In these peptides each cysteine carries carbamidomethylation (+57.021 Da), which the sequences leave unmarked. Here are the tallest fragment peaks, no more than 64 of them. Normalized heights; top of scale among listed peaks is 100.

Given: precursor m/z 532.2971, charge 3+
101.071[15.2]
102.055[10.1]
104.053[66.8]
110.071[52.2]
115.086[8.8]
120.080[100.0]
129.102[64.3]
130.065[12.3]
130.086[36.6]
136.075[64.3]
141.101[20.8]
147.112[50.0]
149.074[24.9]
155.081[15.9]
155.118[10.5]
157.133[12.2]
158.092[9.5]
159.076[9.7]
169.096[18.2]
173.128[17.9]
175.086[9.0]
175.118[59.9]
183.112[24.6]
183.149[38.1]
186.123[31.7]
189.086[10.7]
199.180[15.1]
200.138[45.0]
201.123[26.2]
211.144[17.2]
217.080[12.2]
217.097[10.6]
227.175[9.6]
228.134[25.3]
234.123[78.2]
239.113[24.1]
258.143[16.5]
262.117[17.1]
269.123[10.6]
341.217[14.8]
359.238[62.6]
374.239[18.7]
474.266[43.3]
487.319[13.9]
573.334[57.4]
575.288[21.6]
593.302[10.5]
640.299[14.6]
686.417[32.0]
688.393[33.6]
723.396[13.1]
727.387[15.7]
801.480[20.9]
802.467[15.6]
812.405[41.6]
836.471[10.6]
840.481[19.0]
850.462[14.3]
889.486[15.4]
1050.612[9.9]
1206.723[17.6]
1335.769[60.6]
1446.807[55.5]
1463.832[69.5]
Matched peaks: 175.118 [y1 +R], 359.238 [y3 +AL], 474.266 [y4 +D], 573.334 [y5 +V], 686.417 [y6 +L], 840.481 [y8 +GP], 1206.723 [y11 +RPI], 1335.769 [y12 +E], 1463.832 [y13 +Q], 812.405 [b7], 158.092 [y1-NH3], 1446.807 [y13-NH3], 101.071 [Q immonium], 102.055 [E immonium], 104.053 [M immonium]
Possible peptides: {"MQERPIGPLVDALR": "near certain, 99%"}
PTMs: none
Chemical formula: C69H119N21O20S
Precursor mass error: +2.1 ppm
Share of listed intensity explained: 34%
Backbone bonds with an ion: 10 of 13
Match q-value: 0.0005
Source protein: Pentafunctional AROM polypeptide (DASC09_047580, A0AAV5QRL4)
Position in protein: 509-522
Order not shown by the fragments: R4-I6, A12-L13

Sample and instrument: Sample source (organism): Saccharomycopsis capsularis. Sample details: strain: CBS5638; material: cells; time: 3 days (vegetative growth); medium: YPD agar. The peptides result from digestion with trypsin. Note that the instrument was Q Exactive. Where isotope peaks gave a fragment's charge, it was converted to its singly charged m/z.